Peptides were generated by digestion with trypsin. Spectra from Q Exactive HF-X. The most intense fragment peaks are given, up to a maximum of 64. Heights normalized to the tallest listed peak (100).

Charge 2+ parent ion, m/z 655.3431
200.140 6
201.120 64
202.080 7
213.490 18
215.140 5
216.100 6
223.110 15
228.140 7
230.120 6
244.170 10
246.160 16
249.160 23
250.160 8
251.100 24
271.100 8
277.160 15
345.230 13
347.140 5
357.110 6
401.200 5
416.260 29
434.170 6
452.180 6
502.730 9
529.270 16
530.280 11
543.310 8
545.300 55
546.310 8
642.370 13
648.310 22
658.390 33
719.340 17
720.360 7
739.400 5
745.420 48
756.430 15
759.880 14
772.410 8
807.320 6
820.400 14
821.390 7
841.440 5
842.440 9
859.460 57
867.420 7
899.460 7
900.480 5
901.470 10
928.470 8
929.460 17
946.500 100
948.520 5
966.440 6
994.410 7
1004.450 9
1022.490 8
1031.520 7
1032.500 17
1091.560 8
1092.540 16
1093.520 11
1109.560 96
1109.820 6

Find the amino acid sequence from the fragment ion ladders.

Taking the precursor at m/z 655.3431 with its charge of 2+, we get a neutral mass of 1308.672 Da.

The y ladder begins at 19.018 (water plus a proton) and is read from the C-terminus:
y2 246.160: +227.142 = a gap consistent with A + R, or L/I + N, or Q + V
y3 345.230: +99.070 = V
y4 416.260: +71.030 = A
y5 545.300: +129.040 = E
y6 658.390: +113.090 = L/I
y7 745.420: +87.030 = S
y8 859.460: +114.040 = N
y9 946.500: +87.040 = S
y10 1109.560: +163.060 = Y
The whole peptide (MH+) lies 200.12 above the last y ion, matching a gap consistent with L/I + S, or T + V

So far the sequence reads {200.12}YSNSLEAV{227.142}, with masses in place of the unread parts. L = Leu or Ile.

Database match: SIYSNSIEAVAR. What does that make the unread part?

200.12 = SI (calculated 200.116)
227.142 = AR (calculated 227.138)
The peptide's calculated mass is 1308.667 Da.

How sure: 99%
Fragment annotation:
mz,ion
201.120,b2
246.160,y2
345.230,y3
401.200,int SIEA
416.260,y4
452.180,int YSNS
545.300,y5
658.390,y6
745.420,y7
841.440,y8-H2O
842.440,y8-NH3
859.460,y8
928.470,y9-H2O
929.460,y9-NH3
946.500,y9
1091.560,y10-H2O
1092.540,y10-NH3
1109.560,y10